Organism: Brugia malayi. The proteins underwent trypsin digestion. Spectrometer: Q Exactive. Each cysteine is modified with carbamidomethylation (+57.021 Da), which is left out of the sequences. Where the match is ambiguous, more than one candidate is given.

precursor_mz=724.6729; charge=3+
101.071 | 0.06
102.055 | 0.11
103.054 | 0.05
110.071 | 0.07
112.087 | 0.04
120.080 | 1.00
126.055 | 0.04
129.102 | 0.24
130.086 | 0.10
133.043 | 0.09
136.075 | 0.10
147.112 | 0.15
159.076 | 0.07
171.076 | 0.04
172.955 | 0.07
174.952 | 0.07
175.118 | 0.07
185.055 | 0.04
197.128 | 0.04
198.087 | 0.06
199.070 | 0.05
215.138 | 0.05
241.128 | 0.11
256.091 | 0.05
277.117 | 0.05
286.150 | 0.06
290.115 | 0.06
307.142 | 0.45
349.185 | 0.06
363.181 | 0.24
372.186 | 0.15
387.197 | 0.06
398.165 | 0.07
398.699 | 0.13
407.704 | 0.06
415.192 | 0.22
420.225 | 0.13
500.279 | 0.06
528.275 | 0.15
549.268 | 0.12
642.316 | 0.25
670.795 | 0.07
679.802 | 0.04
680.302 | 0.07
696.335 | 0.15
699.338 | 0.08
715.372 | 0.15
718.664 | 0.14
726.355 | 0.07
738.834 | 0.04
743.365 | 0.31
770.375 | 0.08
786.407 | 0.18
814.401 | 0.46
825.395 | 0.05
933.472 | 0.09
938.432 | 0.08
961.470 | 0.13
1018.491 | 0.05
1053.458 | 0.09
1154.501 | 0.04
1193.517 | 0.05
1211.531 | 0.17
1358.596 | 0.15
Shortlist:
  REELNTAFGTDNQFEICK	99%
Mods: only the fixed ones
Mass error: +0.7 ppm
Intensity explained: 84%
Bond coverage: 15 of 17
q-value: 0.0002
Protein match: Ribosome maturation protein SBDS (bma-sbds-1, A0A0K0JM58)
Protein positions: 70-87
Protein's organism: Brugia malayi
Neutral mass: 2170.997 Da
Ions assigned: {"101.071": "imm. Q", "102.055": "imm. E", "112.087": "imm. R-NH3", "120.080": "imm. F", "129.102": "y1-H2O", "130.086": "y1-NH3", "133.043": "imm. C(cam)", "147.112": "y1", "159.076": "internal GT", "277.117": "internal FE", "286.150": "b2", "290.115": "y2-NH3", "307.142": "y2", "363.181": "b6-H2O^2", "372.186": "b6^2", "387.197": "a3", "398.165": "b3-NH3", "398.699": "b7-H2O^2", "407.704": "b7^2", "415.192": "b3", "420.225": "y3", "500.279": "a4", "528.275": "b4", "549.268": "y4", "642.316": "b5", "670.795": "y11-H2O^2", "679.802": "y11^2", "680.302": "y11^2 isotope", "696.335": "y5", "715.372": "a6", "718.664": "precursor-H2O^3", "738.834": "b13^2", "743.365": "b6", "786.407": "a7", "814.401": "b7", "933.472": "a8", "938.432": "y7", "961.470": "b8", "1018.491": "b9", "1053.458": "y8", "1154.501": "y9", "1193.517": "y10-H2O", "1211.531": "y10", "1358.596": "y11"}